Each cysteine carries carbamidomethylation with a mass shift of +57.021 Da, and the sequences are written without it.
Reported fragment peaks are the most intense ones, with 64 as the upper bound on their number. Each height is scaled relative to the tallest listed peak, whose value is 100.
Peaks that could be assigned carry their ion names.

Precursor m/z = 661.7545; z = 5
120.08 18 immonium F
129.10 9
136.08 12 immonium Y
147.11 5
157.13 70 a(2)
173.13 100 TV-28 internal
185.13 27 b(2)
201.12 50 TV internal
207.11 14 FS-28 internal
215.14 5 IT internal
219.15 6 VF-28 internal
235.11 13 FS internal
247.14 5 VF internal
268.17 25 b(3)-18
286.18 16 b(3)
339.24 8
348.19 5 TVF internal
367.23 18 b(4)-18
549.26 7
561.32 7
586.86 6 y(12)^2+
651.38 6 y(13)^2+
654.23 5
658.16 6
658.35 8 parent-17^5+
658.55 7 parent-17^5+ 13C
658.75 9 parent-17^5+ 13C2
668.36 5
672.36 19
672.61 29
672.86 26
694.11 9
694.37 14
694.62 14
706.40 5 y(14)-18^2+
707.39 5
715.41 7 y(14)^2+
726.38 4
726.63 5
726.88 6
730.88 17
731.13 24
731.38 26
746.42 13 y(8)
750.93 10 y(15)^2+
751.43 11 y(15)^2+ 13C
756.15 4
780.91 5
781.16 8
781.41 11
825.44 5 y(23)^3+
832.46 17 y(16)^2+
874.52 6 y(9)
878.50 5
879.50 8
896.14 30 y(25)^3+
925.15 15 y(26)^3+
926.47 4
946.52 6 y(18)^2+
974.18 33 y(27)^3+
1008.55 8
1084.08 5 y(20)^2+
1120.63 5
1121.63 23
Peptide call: AITVFSPDGHLFQVEYAQEAVKKGSTAVGVR
Match confidence: almost certain, 99%
Modified residues: none
Monoisotopic mass: 3303.7252 Da
Explained intensity: 64%
Protein match: Proteasome subunit alpha type-7 (PSMA7, O14818)
Position in protein: 6-36
Protein's organism: Homo sapiens

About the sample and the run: Species sampled: Homo sapiens. Proteolysis was carried out with trypsin. The peptide ions were fragmented by HCD.